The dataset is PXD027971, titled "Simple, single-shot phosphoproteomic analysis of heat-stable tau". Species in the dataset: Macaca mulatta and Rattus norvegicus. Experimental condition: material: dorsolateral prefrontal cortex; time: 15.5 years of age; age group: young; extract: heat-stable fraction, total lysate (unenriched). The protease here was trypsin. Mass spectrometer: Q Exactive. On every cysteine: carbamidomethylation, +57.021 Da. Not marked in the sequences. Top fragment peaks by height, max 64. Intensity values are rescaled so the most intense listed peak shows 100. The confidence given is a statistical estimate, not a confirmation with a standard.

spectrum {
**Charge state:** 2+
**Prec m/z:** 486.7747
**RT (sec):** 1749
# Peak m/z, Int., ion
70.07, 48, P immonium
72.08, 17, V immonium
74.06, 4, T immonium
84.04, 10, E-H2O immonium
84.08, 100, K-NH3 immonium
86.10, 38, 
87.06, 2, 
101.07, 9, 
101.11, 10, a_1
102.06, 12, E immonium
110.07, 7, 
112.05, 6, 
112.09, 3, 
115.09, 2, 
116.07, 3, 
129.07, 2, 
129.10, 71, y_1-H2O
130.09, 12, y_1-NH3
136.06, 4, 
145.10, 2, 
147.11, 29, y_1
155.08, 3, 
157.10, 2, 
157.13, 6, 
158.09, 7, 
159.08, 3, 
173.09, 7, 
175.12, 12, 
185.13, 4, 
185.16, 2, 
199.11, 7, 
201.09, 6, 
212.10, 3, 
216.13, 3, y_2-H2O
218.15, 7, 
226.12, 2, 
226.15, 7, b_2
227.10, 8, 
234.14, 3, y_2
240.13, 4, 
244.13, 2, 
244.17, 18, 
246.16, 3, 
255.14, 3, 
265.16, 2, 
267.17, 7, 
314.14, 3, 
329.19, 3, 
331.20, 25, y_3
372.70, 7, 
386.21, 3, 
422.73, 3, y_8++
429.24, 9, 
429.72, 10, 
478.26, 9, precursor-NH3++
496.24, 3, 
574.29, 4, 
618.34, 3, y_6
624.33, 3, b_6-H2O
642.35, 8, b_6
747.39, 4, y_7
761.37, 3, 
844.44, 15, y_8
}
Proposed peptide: KPESTVPSK 90%
PTMs: none; Molecular formula: C42H73N11O15; Calculated monoisotopic mass: 971.5288 Da; Precursor error: +6.3 ppm; Matched intensity: 62%; Cleavages seen: 6 of 8